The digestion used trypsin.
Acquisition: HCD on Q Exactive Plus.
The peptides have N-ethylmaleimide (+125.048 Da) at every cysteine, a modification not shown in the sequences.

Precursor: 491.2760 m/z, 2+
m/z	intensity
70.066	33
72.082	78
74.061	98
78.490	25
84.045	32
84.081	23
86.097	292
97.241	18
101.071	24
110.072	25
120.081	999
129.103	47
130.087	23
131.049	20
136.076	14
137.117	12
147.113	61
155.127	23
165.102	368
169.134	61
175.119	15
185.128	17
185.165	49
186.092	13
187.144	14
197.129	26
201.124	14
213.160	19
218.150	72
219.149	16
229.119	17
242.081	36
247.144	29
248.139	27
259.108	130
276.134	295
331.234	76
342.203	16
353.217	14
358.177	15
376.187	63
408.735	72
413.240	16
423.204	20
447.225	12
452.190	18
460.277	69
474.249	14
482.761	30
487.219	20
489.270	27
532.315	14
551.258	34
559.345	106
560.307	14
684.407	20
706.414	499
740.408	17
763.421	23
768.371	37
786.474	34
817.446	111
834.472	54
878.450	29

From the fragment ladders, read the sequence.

Converting the precursor at m/z 491.2760 (2+) to neutral mass gives 980.537 Da.

y ladder, read from the C-terminal end, beginning with water plus a proton (19.018):
y1 147.113: +128.095 = K
y2 218.150: +71.037 = A
y3 331.234: +113.084 = L/I
y4 460.277: +129.043 = E
y5 559.345: +99.068 = V
y6 706.414: +147.069 = F
y7 834.472: +128.058 = Q
From the last y ion up to MH+: 147.07 = F

b ions, from the N-terminus, starting at a proton (1.007):
b2 276.134: +275.127 = a gap consistent with F + Q, or K + M(+15.99)
b3 423.204: +147.070 = F

Answer: the peptide is FQFVELAK, with calculated mass 980.533 Da. The ladders do not distinguish L from I.

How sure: 0.99
Labelled peaks: 120.081 imm. F, 706.414 y6, 276.134 b2, 86.097 imm. L/I, 259.108 b2-NH3, 817.446 y7-NH3, 559.345 y5, 72.082 imm. V, 331.234 y3, 408.735 y7-H2O++, 218.150 y2, 460.277 y4, 376.187 internal-FVE, 147.113 y1, 834.472 y7, 129.103 y1-H2O, 84.045 imm. E-H2O, 482.761 precursor-NH3++, 247.144 internal-FV, 489.270 internal-FVEL, 248.139 a2, 101.071 imm. Q, 84.081 imm. K-NH3, 130.087 y1-NH3, 423.204 b3, 185.128 internal-LA, 229.119 internal-VE, 342.203 internal-VEL, 413.240 internal-VELA, 219.149 internal-FV-CO, 358.177 internal-FVE-H2O, 201.124 y2-NH3